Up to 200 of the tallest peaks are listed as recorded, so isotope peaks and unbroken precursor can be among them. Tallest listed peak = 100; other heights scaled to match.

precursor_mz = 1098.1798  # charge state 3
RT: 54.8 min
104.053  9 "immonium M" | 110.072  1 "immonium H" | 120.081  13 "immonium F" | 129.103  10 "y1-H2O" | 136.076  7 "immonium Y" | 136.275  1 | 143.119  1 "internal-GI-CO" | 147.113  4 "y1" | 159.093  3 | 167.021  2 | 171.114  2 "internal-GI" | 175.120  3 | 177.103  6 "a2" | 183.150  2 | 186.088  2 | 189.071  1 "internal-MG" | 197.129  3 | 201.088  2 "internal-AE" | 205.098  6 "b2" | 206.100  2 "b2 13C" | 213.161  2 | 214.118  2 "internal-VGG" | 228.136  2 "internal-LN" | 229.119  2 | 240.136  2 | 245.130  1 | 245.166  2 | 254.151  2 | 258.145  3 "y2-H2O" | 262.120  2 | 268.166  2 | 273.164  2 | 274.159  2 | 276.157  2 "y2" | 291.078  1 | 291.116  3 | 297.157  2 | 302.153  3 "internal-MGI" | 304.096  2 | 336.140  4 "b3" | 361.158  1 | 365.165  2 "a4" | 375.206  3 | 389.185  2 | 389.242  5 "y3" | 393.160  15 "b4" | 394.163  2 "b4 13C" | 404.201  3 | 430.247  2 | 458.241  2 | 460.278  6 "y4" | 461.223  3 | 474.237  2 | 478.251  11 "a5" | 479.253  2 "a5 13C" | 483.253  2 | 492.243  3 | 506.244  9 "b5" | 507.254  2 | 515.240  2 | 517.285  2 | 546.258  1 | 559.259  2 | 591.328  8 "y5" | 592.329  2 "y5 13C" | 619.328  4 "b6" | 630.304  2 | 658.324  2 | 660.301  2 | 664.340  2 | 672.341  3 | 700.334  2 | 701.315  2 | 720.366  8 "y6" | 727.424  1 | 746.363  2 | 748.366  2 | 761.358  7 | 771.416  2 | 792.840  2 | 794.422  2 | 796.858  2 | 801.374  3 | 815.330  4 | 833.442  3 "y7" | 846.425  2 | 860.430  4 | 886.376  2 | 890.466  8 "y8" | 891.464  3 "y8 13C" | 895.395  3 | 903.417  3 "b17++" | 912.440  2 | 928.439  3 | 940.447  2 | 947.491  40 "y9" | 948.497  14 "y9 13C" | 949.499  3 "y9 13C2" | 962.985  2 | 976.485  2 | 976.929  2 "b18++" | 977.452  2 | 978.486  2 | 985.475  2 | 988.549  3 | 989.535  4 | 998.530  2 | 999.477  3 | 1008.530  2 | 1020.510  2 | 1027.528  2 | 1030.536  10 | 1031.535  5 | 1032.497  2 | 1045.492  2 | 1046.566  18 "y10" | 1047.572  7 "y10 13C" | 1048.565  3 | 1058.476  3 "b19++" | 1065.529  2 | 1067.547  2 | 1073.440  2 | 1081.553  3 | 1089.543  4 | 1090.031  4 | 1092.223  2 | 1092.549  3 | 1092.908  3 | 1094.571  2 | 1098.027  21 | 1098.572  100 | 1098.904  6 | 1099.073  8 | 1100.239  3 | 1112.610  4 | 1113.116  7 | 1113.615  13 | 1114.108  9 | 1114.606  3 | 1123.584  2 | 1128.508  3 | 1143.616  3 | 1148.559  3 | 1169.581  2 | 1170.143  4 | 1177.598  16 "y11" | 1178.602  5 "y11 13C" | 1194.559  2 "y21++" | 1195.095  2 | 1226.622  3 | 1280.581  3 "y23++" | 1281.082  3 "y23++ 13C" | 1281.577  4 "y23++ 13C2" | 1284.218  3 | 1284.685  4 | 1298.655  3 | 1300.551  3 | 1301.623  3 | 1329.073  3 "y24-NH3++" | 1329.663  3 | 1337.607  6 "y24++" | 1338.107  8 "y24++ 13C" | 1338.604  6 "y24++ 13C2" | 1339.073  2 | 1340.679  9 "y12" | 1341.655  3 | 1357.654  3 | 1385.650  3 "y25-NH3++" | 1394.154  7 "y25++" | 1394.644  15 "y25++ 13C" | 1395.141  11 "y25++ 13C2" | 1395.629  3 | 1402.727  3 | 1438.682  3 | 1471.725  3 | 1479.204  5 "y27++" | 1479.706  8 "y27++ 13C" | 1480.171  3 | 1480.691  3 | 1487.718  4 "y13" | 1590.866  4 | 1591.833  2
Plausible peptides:
* GFMGILNGDYDHLAEGDFYMVGGIEMALEK	very high, 99%
Elemental formula: C147H218N34O46S3; Theoretical neutral mass: 3291.4927 Da; Error: +7.6 ppm; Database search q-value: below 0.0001; Protein match: ATP synthase subunit beta (atpD, Q72E04); Location: 434-463; Protein's organism: Nitratidesulfovibrio vulgaris; Order not fixed by the main ion series: G1-F2, G8-D9, Y10-D17

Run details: The study covers Nitratidesulfovibrio vulgaris str. Hildenborough and Methanococcus maripaludis S2. Conditions of this sample: material: whole cells; medium: CCMA medium, anaerobic, 37 °C; time: stationary phase. enzyme=trypsin. Data were collected with HCD fragmentation on Orbitrap Exploris 480.